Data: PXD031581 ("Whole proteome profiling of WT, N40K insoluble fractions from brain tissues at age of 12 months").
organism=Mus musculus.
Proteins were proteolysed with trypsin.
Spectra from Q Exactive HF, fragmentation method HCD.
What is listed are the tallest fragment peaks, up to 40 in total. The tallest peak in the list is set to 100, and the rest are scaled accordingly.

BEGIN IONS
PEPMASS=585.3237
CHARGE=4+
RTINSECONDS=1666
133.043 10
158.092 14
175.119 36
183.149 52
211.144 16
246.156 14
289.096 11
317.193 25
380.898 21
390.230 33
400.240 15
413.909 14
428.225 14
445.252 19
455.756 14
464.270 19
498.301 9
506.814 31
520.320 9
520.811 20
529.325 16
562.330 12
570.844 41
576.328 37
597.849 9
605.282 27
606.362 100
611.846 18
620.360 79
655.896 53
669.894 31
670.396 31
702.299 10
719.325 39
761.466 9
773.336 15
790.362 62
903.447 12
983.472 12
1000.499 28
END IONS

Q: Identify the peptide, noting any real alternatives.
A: [TMT6plex]-RRQEQIQAVPIANC[Carbamidomethyl]QAAR
Match confidence: 99%

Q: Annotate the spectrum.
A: 133.043 -> C(cam) immonium, 158.092 -> y(1)-NH3, 175.119 -> y(1), 183.149 -> internal PI-CO, 211.144 -> internal PI, 246.156 -> y(2), 289.096 -> internal C[Carbamidomethyl]Q, 317.193 -> y(3), 390.230 -> b(7)^3, 400.240 -> b(4)^2, 413.909 -> b(8)^3, 428.225 -> y(4)-NH3, 445.252 -> y(4), 455.756 -> b(5)-NH3^2, 464.270 -> b(5)^2, 520.811 -> b(6)^2, 576.328 -> b(7)-NH3^2, 605.282 -> y(5), 611.846 -> b(8)-NH3^2, 620.360 -> b(8)^2, 669.894 -> b(9)^2, 670.396 -> b(9)^2 M+1, 702.299 -> y(6)-NH3, 719.325 -> y(6), 773.336 -> y(7)-NH3, 790.362 -> y(7), 903.447 -> y(8), 983.472 -> y(9)-NH3, 1000.499 -> y(9)

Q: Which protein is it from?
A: Plectin (Plec, Q9QXS1), residues 1373 to 1390.